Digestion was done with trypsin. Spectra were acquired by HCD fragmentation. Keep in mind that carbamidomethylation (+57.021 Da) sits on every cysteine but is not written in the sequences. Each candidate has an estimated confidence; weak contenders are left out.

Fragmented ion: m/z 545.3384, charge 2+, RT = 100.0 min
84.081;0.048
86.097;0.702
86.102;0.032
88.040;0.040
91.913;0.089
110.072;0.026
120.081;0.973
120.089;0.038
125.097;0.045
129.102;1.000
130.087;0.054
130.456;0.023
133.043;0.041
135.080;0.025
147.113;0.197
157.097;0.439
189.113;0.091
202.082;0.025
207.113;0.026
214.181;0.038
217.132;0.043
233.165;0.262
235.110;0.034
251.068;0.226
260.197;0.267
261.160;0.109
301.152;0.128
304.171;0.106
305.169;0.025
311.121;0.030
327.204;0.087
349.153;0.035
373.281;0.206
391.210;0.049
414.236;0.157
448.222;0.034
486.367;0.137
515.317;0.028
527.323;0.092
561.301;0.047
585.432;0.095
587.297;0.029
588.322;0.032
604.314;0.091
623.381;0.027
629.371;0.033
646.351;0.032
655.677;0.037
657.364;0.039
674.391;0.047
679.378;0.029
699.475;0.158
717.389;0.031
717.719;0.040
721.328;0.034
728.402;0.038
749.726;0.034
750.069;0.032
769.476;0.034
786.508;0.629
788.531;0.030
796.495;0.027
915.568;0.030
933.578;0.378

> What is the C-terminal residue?
Lysine, symbol K.

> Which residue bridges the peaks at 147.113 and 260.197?
The separation is 113.084, consistent with leucine or isoleucine (L/I) at residue mass 113.084.

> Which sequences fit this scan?
(+43.01)-LFSNVLILK [very strong]

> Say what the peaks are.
{"K-NH3 immonium": 84.081, "L/I immonium": 86.097, "F immonium": 120.081, "a1": 129.102, "y1-NH3": 130.087, "y1": 147.113, "b1": 157.097, "int SN": 202.082, "int FS-CO": 207.113, "int FS": 235.110, "y2": 260.197, "int SNV": 301.152, "int NVL": 327.204, "int FSN": 349.153, "y3": 373.281, "int SNVL": 414.236, "int FSNV": 448.222, "y4": 486.367, "y5": 585.432, "b5": 604.314, "y6": 699.475, "b6": 717.389, "y7-NH3": 769.476, "y7": 786.508, "y8-H2O": 915.568, "y8": 933.578}